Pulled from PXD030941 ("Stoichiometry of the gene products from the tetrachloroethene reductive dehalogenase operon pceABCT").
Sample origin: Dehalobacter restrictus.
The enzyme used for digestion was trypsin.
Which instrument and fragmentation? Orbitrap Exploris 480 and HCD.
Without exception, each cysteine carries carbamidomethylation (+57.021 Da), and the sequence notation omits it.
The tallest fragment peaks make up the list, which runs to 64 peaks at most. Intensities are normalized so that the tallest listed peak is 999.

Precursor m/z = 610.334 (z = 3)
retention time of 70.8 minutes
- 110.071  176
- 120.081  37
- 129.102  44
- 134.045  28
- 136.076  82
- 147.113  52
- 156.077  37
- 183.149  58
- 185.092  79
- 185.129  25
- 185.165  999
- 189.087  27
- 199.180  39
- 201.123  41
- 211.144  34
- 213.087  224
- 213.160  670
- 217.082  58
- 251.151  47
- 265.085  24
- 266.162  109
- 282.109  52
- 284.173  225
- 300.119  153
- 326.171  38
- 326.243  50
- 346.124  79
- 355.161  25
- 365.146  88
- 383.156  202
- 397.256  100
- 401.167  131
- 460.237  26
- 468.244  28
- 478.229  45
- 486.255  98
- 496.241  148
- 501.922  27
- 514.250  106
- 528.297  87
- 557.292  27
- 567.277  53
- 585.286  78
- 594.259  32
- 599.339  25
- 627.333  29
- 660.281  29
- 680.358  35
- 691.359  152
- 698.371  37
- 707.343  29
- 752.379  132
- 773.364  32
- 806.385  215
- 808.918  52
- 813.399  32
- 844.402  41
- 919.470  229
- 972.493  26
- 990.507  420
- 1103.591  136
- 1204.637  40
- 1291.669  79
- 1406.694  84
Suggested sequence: VILPDSTIALDYMLHK, confident
Modifications: none
Elemental formula: C84H137N19O24S
Monoisotopic mass: 1827.9805 Da
From protein: Adenylosuccinate lyase (GQ588_05365, A0A857DIE7)
Taxon: Dehalobacter restrictus
Neutral mass: 1827.980 Da
Matched peaks: 147.113 y1 +K | 284.173 y2 +H | 397.256 y3 +L | 528.297 y4 +M | 691.359 y5 +Y | 806.385 y6 +D | 919.470 y7 +L | 460.237 y7++ | 990.507 y8 +A | 1103.591 y9 +I | 1204.637 y10 +T | 1291.669 y11 +S | 1406.694 y12 +D | 752.379 y13++ +P | 501.922 y13+++ | 808.918 y14++ +L | 213.160 b2 +VI | 326.243 b3 +L | 129.102 y1-H2O | 266.162 y2-H2O | 972.493 y8-H2O | 185.165 a2 | 183.149 internal LP-CO | 185.092 internal PD-CO | 185.129 internal IA | 189.087 internal ST | 211.144 internal LP | 213.087 internal PD | 251.151 internal LH | 282.109 internal PDS-H2O | 300.119 internal PDS | 326.171 internal LPD | 401.167 internal PDST | 514.250 internal PDSTI | 585.286 internal PDSTIA | 110.071 imm H | 136.076 imm Y